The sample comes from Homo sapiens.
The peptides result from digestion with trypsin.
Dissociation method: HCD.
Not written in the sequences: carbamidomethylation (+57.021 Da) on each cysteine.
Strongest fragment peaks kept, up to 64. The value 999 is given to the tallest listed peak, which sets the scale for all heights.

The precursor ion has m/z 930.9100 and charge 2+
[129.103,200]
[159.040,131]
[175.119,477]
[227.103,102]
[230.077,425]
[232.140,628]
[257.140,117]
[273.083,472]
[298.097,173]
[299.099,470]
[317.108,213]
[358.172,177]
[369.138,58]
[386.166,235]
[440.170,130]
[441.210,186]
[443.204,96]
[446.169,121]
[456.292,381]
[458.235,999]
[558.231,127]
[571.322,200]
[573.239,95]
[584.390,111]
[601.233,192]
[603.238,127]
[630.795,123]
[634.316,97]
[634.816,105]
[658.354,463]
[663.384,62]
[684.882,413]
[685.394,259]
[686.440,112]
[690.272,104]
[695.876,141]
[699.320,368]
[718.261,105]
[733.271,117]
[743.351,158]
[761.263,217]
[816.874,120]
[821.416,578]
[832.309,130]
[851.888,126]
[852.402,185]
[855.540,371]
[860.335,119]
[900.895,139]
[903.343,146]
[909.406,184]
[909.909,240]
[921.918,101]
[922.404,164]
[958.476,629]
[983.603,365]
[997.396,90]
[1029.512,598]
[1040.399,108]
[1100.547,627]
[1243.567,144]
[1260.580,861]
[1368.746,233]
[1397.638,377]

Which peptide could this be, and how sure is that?
1. [Carbamyl]-DASFHCAAHYSLPEGR (0.99)

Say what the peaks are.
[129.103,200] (n/a)
[159.040,131] (b1)
[175.119,477] (y1)
[227.103,102] (internal PE)
[230.077,425] (b2)
[232.140,628] (y2)
[257.140,117] (n/a)
[273.083,472] (n/a)
[298.097,173] (internal HC)
[299.099,470] (b3-H2O)
[317.108,213] (b3)
[358.172,177] (n/a)
[369.138,58] (n/a)
[386.166,235] (n/a)
[440.170,130] (internal HCAA)
[441.210,186] (y4-NH3)
[443.204,96] (internal ASFH)
[446.169,121] (b4-H2O)
[456.292,381] (n/a)
[458.235,999] (y4)
[558.231,127] (n/a)
[571.322,200] (y5)
[573.239,95] (a5)
[584.390,111] (n/a)
[601.233,192] (b5)
[603.238,127] (n/a)
[630.795,123] (y11(2+))
[634.316,97] (n/a)
[634.816,105] (n/a)
[658.354,463] (y6)
[663.384,62] (n/a)
[684.882,413] (n/a)
[685.394,259] (n/a)
[686.440,112] (n/a)
[690.272,104] (n/a)
[695.876,141] (n/a)
[699.320,368] (y12(2+))
[718.261,105] (n/a)
[733.271,117] (a6)
[743.351,158] (n/a)
[761.263,217] (b6)
[816.874,120] (n/a)
[821.416,578] (y7)
[832.309,130] (b7)
[851.888,126] (y15(2+))
[852.402,185] (n/a)
[855.540,371] (n/a)
[860.335,119] (n/a)
[900.895,139] (n/a)
[903.343,146] (b8)
[909.406,184] (n/a)
[909.909,240] (n/a)
[921.918,101] (n/a)
[922.404,164] (precursor-NH3(2+))
[958.476,629] (y8)
[983.603,365] (n/a)
[997.396,90] (n/a)
[1029.512,598] (y9)
[1040.399,108] (b9)
[1100.547,627] (y10)
[1243.567,144] (y11-NH3)
[1260.580,861] (y11)
[1368.746,233] (n/a)
[1397.638,377] (y12)

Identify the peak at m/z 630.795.
The ion observed at m/z 630.795 is y11(2+). It represents the last 11 residues (CAAHYSLPEGR), charge 2+.

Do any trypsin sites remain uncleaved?
It has none.

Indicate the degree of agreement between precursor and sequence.
We calculate m/z 930.9077, so the error is +2.4 ppm.